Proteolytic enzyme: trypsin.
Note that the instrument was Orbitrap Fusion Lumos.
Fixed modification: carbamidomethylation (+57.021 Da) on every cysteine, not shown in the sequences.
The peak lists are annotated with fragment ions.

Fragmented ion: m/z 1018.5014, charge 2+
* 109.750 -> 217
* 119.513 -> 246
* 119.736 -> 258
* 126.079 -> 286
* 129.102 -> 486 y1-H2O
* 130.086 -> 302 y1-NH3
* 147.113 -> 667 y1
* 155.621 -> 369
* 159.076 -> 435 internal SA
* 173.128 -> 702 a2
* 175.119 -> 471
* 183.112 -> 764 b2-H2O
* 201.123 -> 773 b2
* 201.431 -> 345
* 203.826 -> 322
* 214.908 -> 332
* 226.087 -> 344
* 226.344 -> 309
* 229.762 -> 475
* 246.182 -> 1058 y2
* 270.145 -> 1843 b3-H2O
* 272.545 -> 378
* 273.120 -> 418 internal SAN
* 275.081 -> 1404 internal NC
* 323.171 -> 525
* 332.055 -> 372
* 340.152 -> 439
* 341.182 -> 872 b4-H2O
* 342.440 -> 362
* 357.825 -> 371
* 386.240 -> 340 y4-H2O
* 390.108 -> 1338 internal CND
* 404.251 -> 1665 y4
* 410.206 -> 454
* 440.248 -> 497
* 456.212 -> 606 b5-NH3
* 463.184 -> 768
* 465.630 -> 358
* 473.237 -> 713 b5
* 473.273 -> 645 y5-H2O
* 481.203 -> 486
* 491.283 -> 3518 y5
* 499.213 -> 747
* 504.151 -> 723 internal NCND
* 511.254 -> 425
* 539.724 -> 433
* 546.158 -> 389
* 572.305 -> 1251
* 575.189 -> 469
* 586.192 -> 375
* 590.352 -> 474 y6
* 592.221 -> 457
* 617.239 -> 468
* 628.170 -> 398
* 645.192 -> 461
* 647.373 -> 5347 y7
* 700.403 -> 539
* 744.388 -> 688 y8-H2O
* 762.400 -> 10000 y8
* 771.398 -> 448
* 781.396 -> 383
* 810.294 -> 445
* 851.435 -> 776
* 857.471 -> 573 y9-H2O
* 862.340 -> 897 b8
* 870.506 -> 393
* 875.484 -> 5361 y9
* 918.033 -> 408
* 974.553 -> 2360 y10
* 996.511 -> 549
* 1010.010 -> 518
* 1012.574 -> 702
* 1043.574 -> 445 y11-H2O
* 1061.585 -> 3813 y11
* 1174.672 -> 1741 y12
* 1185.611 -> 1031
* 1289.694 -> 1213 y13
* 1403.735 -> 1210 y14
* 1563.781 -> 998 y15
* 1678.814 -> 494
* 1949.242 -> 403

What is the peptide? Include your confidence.
VTSANCNDLSVIDGVSGTVK
Est. probability: 99%
Other contenders: none found

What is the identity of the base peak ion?
m/z 762.400 = y8; the last 8 residues (DGVSGTVK), charge 1+.

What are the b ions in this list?
b2, b5 and b8.

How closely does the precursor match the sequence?
The mass error is -0.5 ppm, as the calculated m/z is 1018.5019.